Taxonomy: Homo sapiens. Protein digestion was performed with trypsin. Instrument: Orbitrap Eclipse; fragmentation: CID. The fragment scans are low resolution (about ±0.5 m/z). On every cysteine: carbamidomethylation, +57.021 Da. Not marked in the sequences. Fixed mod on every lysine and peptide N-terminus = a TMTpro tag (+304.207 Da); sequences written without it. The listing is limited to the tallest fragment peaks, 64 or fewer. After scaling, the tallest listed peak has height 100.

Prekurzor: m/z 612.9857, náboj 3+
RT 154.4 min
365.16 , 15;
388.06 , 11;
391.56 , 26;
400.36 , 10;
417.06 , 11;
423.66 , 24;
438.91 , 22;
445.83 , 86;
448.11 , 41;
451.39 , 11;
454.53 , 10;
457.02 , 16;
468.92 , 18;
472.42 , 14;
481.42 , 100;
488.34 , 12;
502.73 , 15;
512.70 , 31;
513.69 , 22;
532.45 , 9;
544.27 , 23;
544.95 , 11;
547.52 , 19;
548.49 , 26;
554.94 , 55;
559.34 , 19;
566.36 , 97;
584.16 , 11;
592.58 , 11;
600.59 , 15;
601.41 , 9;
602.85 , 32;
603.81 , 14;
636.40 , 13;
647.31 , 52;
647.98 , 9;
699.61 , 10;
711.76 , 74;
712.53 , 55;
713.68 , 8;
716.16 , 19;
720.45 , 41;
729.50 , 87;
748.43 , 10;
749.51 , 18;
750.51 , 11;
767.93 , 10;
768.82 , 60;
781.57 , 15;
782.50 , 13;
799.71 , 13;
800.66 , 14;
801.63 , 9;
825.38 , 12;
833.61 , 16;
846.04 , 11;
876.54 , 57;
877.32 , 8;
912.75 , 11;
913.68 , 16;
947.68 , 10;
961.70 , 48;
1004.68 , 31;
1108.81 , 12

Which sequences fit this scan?
WTQLGAFYPFM(+15.99)R (confidence 99%)

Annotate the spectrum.
438.91 (y(6)(2+)); 472.42 (b(6)-18(2+)); 481.42 (b(6)(2+)); 554.94 (b(7)(2+)); 559.34 (y(9)(2+)); 566.36 (y(4)); 636.40 (b(8)(2+)); 720.45 (b(3)); 729.50 (y(5)); 833.61 (b(4)); 876.54 (y(6)); 947.68 (y(7)); 961.70 (b(6)); 1004.68 (y(8)); 1108.81 (b(7))

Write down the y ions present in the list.
y4, y5, y6, y7, y8 and y9.

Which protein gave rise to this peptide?
Lysosomal alpha-glucosidase (GAA, P10253), residues 661 to 672.

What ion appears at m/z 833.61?
The peak at m/z 833.61 comes from b(4), that is, the first 4 residues (WTQL), charge 1+.